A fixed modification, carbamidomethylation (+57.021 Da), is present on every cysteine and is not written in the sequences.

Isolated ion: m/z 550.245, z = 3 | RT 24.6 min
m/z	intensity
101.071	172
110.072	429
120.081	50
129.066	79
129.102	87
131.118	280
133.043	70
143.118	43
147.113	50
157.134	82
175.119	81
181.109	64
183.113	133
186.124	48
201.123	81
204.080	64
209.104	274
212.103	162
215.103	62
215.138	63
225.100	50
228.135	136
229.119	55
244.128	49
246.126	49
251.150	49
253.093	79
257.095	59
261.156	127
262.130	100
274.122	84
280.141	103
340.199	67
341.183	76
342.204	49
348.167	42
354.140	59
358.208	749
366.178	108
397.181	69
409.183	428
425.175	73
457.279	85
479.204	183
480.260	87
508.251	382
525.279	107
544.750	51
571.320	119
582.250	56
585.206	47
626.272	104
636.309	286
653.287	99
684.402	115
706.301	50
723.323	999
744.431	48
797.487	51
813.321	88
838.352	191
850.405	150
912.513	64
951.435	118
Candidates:
- LCATDHLDPFGSCR: 99%
Calculated mass: 1647.7134 Da
Bonds covered: 8 of 13
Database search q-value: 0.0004
Precursor neutral mass: 1647.713 Da
Order not shown by the fragments: L1-C2, A3-D5, G11-C13
Ions assigned:
- imm. H, 110.072
- imm. F, 120.081
- imm. C(cam), 133.043
- y1, 175.119
- a2, 246.126
- b2, 274.122
- TDH internal, 354.140
- DHL internal, 366.178
- ATDH internal, 425.175
- y4, 479.204
- y9²⁺, 544.750
- y5, 626.272
- y6-NH3, 706.301
- y6, 723.323
- y7, 838.352
- y8, 951.435
Likely interfering peptide: HAAEVQVDLINVPNK (3+), giving y1 147.113, b2 209.104, y2 261.156, b3 280.141, y3 358.208, b4 409.183, y4 457.279, b5 508.251, y5 571.320, b6 636.309, y6 684.402, y7 797.487, b8 850.405, y8 912.513

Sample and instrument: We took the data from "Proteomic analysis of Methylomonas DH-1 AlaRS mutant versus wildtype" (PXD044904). Source organism: Methylomonas sp. Recorded for this sample: strain: DH-1; material: cells; medium: nitrate mineral salts medium with 20% methane. Proteins were digested with trypsin. MS2 spectra: HCD, acquired on Q Exactive Plus.